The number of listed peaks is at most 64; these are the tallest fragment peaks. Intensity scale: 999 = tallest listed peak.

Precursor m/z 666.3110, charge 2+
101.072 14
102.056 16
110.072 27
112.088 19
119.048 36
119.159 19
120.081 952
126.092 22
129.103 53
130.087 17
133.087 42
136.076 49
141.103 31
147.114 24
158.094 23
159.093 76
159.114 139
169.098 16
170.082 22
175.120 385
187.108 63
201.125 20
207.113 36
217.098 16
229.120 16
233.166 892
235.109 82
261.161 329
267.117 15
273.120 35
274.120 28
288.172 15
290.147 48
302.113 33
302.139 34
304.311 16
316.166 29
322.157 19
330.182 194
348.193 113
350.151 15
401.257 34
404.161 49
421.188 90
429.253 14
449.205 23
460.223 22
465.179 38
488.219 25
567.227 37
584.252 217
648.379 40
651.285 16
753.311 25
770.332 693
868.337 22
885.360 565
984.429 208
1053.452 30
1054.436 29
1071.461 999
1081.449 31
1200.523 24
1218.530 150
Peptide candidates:
#1 LFSVDWYMDR | secure
Formula: C62H86N14O17S
Calculated monoisotopic mass: 1330.6016 Da
Precursor error: +4.4 ppm
Cleavages seen: 9 of 9
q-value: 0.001
Interpreted peaks: 112.088: immonium R-NH3; 120.081: immonium F; 136.076: immonium Y; 158.094: y1-NH3; 159.093: immonium W; 159.114: int(SV-CO); 169.098: int(SV-H2O); 175.120: y1; 187.108: int(SV); 207.113: int(FS-CO); 217.098: int(FS-H2O); 233.166: a2; 235.109: int(FS); 261.161: b2; 273.120: y2-NH3; 274.120: int(DW-CO); 290.147: y2; 302.113: int(DW); 302.139: int(SVD); 322.157: int(WY-CO); 330.182: b3-H2O; 348.193: b3; 350.151: int(WY); 404.161: y3-NH3; 421.188: y3; 429.253: b4-H2O; 449.205: int(FSVD); 465.179: int(DWY); 488.219: int(SVDW); 567.227: y4-NH3; 584.252: y4; 753.311: y5-NH3; 770.332: y5; 868.337: y6-NH3; 885.360: y6; 984.429: y7; 1053.452: y8-H2O; 1054.436: y8-NH3; 1071.461: y8; 1200.523: y9-H2O; 1218.530: y9

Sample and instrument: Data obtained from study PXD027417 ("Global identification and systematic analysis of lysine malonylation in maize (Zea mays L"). The sample was taken from Zea mays. Conditions of this sample: strain: Qingnong-11; material: young leaves; time: four-leaf stage; setting: greenhouse, 25 °C; extract: anti-malonyllysine antibody enrichment of tryptic peptides. For digestion, trypsin was used. The spectra come from Q Exactive Plus, and fragmentation was by HCD.